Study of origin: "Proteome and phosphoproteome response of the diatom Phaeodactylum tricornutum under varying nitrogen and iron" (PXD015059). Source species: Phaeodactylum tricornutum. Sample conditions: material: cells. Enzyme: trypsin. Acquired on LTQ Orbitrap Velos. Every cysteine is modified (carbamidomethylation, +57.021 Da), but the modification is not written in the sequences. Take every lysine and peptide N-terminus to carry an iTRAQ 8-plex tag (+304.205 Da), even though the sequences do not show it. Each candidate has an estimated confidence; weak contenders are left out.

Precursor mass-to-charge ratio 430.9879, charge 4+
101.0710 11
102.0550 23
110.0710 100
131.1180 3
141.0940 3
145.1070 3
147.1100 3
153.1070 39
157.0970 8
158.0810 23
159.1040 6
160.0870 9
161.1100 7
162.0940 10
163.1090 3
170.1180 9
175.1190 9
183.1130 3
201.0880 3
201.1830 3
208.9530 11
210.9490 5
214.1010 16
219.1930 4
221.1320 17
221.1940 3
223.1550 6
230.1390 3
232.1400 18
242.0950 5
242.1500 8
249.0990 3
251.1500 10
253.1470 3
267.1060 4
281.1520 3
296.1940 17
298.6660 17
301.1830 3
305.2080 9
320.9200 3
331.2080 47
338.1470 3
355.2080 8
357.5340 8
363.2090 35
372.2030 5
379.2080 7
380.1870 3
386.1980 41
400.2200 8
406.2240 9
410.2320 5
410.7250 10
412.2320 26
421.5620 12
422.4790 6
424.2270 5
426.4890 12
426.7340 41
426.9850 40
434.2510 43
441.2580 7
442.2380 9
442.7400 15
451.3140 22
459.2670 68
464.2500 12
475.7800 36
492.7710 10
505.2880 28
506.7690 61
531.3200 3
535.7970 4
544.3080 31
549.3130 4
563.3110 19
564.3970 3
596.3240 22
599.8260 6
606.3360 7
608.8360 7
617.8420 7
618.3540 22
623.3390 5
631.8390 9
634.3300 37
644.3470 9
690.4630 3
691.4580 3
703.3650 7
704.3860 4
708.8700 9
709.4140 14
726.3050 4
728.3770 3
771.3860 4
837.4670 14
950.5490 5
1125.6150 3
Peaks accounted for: 101.0710 (immonium Q) | 102.0550 (immonium E) | 110.0710 (immonium H) | 157.0970 (int(VG)) | 175.1190 (y1) | 201.0880 (int(AE)) | 223.1550 (int(HL-28)) | 230.1390 (y4^2) | 232.1400 (y2) | 242.1500 (int(LQ)) | 249.0990 (int(EH-18)) | 251.1500 (int(HL)) | 267.1060 (int(EH)) | 298.6660 (y5^2) | 331.2080 (y3) | 338.1470 (int(AEH)) | 355.2080 (y6^2) | 363.2090 (y9^3) | 379.2080 (int(HLQ)) | 386.1980 (b4^2) | 406.2240 (y10^3) | 410.7250 (y7-17^2) | 421.5620 (b8^3) | 426.4890 (precursor-18^4) | 426.7340 (precursor-17^4) | 426.9850 (precursor-17^4 iso1) | 434.2510 (b1) | 441.2580 (y4-18) | 442.2380 (y4-17) | 442.7400 (b5^2) | 459.2670 (y4) | 464.2500 (b9^3) | 475.7800 (y8^2) | 505.2880 (b2) | 506.7690 (b6^2) | 535.7970 (y9-17^2) | 544.3080 (y9^2) | 563.3110 (b7^2) | 596.3240 (y5) | 599.8260 (y10-18^2) | 606.3360 (a3) | 608.8360 (y10^2) | 623.3390 (b8-17^2) | 631.8390 (b8^2) | 634.3300 (b3) | 644.3470 (y11^2) | 709.4140 (y6) | 771.3860 (b4) | 837.4670 (y7) | 950.5490 (y8) | 1125.6150 (b7)
Candidate peptides:
1. EAEHLQLHQVGR (high, 99%)
Modified residues: only the fixed ones; Elemental formula: C67[13C]7H121N24[15N]O22; Precursor error: -5.7 ppm; Share of listed intensity explained: 71%; Cleavages seen: 11 of 11; Source protein: urease (PHATRDRAFT_29702, B7G7W5); Protein positions: 50-61; Protein's organism: Phaeodactylum tricornutum; Measured neutral mass: 1719.922 Da